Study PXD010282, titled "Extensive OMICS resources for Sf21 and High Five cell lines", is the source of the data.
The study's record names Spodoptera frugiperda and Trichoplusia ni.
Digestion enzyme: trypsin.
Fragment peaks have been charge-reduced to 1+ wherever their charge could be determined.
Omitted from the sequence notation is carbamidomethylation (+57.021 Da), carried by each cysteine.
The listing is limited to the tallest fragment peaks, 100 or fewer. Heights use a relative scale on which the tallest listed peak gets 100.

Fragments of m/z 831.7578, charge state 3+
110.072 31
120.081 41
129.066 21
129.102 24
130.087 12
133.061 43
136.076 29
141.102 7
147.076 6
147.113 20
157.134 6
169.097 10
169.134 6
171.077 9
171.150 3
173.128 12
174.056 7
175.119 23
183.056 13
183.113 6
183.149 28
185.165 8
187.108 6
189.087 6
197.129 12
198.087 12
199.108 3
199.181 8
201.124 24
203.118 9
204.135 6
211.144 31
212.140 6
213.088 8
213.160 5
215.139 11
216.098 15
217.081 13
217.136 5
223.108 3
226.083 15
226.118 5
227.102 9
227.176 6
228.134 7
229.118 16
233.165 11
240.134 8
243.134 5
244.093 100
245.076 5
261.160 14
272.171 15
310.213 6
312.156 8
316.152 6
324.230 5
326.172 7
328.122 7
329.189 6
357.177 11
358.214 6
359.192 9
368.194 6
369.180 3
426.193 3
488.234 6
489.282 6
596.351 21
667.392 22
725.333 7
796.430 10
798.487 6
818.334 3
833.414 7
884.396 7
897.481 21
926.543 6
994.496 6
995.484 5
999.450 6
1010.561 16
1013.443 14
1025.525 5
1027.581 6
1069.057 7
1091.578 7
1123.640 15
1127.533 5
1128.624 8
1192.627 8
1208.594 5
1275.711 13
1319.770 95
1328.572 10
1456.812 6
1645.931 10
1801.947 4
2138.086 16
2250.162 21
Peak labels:
175.119 y1 +R
272.171 y2 +P
596.351 y5 +PLN
667.392 y6 +A
796.430 y7 +E
897.481 y8 +T
1010.561 y9 +L
1123.640 y10 +L
1319.770 y12 +PV
1456.812 y13 +H
1801.947 y16 +SEE
1025.525 y18²⁺ +TF
1069.057 y19²⁺ +S
2250.162 y20 +L
244.093 b2 +DQ
357.177 b3 +L
226.083 b2-H2O
426.193 b4-H2O
216.098 a2
310.213 internal-PVL
110.072 Imm-H
120.081 Imm-F
ID: DQLSTFSEEHPVLLTEAPLNPR, probability 99%
Chemical formula: C110H173N29O37; Mass error: -1.3 ppm; Explained intensity: 40%; Bonds covered: 14 of 21; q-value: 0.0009; Neutral mass: 2492.252 Da